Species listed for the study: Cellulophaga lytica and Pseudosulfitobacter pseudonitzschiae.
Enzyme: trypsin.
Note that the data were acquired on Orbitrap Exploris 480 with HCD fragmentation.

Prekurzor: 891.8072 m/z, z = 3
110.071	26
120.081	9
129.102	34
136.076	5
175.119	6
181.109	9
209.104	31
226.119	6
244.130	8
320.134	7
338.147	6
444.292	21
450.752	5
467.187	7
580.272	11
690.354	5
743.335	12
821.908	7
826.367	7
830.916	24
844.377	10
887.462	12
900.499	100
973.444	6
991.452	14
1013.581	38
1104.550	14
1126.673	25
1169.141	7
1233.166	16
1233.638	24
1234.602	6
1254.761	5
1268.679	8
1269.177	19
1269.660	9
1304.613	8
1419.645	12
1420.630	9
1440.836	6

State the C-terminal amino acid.
Arginine, written R.

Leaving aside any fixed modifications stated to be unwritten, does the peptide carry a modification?
No modification to report.

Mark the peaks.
{"175.119": "y1+ +R", "444.292": "y4+ +GVI", "690.354": "y6+ +MD", "900.499": "y8+ +PL", "450.752": "y8++", "1013.581": "y9+ +I", "1126.673": "y10+ +I", "1254.761": "y11+ +K", "1440.836": "y13+ +AD", "1233.166": "y21++", "1268.679": "y22++ +A", "209.104": "b2+ +HA", "338.147": "b3+ +E", "467.187": "b4+ +E", "580.272": "b5+ +L", "743.335": "b6+ +Y", "844.377": "b7+ +T", "991.452": "b8+ +F", "1104.550": "b9+ +L", "1304.613": "b11+ +EA", "1419.645": "b12+ +D", "830.916": "b14++ +KI", "887.462": "b15++ +I", "320.134": "b3-H2O+", "826.367": "b7-H2O+", "973.444": "b8-H2O+", "821.908": "b14-H2O++", "181.109": "a2+", "244.130": "internal DK", "110.071": "immonium H", "120.081": "immonium F", "136.076": "immonium Y", "1269.177": "y22++ 13C"}

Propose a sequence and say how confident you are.
HAEELYTFLEADKIIPLMDGVIR (0.99)